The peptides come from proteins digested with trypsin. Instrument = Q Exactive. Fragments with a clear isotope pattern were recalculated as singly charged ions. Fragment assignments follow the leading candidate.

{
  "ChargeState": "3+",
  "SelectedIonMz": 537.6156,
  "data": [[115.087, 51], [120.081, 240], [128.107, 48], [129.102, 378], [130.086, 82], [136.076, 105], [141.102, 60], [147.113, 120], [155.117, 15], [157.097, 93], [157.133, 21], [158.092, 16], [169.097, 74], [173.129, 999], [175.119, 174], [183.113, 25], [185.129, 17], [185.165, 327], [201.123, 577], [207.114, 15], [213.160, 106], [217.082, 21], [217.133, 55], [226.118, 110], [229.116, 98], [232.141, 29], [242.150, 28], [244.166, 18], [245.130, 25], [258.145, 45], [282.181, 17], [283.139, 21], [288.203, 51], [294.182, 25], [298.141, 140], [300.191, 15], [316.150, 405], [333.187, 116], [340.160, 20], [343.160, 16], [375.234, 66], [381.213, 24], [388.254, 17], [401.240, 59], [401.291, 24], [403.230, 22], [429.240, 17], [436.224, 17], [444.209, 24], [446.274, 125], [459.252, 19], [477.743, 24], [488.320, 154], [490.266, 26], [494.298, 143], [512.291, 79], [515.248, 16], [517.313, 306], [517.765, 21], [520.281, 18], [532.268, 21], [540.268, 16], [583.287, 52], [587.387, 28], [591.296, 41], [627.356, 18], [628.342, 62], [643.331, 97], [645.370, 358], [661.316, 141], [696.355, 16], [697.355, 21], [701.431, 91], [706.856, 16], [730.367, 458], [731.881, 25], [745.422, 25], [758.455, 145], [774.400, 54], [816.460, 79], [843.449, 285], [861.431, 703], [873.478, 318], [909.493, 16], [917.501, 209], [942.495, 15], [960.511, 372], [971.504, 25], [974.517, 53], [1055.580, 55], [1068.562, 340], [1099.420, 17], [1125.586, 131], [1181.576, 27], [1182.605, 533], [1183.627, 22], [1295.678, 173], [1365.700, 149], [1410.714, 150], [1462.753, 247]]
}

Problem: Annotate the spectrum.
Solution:
175.119 y1
288.203 y2
375.234 y3
512.291 y4
643.331 y5
730.367 y6
843.449 y7
971.504 y8
1068.562 y9
1125.586 y10
1182.605 y11
1295.678 y12
1410.714 y13
201.123 b2
316.150 b3
429.240 b4
158.092 y1-17
477.743 y8-17^2
583.287 y11-17^2
697.355 y13-17^2
183.113 b2-18
298.141 b3-18
173.129 a2
401.240 a4
226.118 int PQ
242.150 int QL
283.139 int GPQ
340.160 int GGPQ
343.160 int DIGG

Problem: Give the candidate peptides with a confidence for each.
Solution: TVDIGGPQLSMHSIR
P(correct): 99%
Other candidates: none

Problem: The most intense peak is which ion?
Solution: What appears at m/z 173.129 is a2, namely the first 2 residues (TV), charge 1+, minus CO.

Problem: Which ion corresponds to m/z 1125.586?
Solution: The ion y10 accounts for m/z 1125.586: the last 10 residues (GPQLSMHSIR), charge 1+.

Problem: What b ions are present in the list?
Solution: b2, b3 and b4.